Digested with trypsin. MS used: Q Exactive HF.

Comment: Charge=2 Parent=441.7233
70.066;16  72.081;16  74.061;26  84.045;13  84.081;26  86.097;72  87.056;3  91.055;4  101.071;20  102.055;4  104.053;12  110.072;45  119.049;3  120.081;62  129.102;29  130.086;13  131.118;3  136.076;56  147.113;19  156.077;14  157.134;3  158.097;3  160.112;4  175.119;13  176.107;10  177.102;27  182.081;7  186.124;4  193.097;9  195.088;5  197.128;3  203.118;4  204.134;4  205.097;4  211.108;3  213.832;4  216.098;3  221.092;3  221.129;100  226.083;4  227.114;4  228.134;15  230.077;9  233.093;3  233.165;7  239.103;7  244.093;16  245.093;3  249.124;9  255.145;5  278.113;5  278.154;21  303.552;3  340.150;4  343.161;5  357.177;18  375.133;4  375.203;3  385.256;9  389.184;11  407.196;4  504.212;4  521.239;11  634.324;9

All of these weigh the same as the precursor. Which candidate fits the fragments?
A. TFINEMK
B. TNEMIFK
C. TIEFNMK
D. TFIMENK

The answer is A.

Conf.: 99%
Peak identities: 147.113 -> y1, 278.154 -> y2, 407.196 -> y3, 521.239 -> y4, 634.324 -> y5, 249.124 -> b2, 129.102 -> y1-H2O, 130.086 -> y1-NH3, 389.184 -> y3-H2O, 504.212 -> y4-NH3, 74.061 -> a1, 221.129 -> a2, 216.098 -> internal NE-CO, 226.083 -> internal NE-H2O, 228.134 -> internal IN, 244.093 -> internal NE, 357.177 -> internal INE, 375.133 -> internal NEM, 375.203 -> internal FIN, 84.045 -> imm E-H2O, 84.081 -> imm K-NH3, 86.097 -> imm L/I, 87.056 -> imm N, 102.055 -> imm E, 104.053 -> imm M, 120.081 -> imm F